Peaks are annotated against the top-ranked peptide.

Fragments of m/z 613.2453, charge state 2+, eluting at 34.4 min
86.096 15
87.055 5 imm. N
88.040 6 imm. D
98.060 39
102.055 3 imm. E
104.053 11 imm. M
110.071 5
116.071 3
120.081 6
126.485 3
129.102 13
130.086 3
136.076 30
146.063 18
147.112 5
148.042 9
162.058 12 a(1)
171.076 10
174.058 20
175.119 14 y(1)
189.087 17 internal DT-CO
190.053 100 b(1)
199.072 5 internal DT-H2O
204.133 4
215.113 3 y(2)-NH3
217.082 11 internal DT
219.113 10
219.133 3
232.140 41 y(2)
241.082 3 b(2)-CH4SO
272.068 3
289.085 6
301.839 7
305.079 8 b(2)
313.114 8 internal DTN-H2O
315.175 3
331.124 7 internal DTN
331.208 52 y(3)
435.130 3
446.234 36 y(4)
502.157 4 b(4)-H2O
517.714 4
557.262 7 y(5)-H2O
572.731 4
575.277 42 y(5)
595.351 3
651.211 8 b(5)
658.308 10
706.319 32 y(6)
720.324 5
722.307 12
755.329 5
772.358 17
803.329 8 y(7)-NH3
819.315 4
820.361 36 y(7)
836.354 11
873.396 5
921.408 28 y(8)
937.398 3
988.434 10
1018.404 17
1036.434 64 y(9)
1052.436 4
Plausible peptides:
  (ac)-M(ox)DTNMEDVGR [very high, 99%]
Modified residues: acetylation on the N-terminus and oxidation on M1
Intensity explained: 63%
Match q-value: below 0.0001
Source protein: Serine/threonine-protein phosphatase (SMACR_04756, A0A8S9A0V7)
Location: 1-10
Neutral mass: 1224.476 Da

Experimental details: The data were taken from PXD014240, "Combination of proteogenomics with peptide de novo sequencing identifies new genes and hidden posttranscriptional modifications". The specimen is from Sordaria macrospora. Sample conditions: strain: R19027 (wild type); genotype: wild type; genome: PRJNA391581; material: mycelium; time: 7 days; medium: BMM liquid medium; method: trypsin digestion, pH 8. The proteins had been digested by trypsin.